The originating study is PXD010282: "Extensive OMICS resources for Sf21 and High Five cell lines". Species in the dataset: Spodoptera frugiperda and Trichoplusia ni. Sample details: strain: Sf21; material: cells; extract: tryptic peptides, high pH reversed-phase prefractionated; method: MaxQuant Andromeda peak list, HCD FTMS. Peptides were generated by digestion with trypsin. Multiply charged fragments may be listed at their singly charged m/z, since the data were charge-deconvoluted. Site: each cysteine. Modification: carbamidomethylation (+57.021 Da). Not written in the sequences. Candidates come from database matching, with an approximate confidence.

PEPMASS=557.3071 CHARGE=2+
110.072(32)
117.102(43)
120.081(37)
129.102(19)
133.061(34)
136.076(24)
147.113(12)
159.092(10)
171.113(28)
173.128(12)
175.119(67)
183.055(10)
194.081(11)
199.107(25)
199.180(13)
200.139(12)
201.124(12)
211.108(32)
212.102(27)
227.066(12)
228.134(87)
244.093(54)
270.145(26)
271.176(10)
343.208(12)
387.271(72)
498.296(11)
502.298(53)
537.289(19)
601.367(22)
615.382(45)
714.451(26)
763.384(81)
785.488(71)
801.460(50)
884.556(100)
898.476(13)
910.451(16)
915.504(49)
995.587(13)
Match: TPNWIDIVR
Confidence: firm
Also possible: none found
Molecular formula: C51H80N14O14
Calculated monoisotopic mass: 1112.5978 Da
Precursor mass error: +1.6 ppm
Share of listed intensity explained: 32%
Backbone bonds with an ion: 6 of 8
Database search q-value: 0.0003
Fragment matches:
ion	m/z
imm(W)	159.092
a2	171.113
y1	175.119
b2	199.107
y3	387.271
y4	502.298
y5	615.382
y6	801.460
y7-NH3	898.476
y7	915.504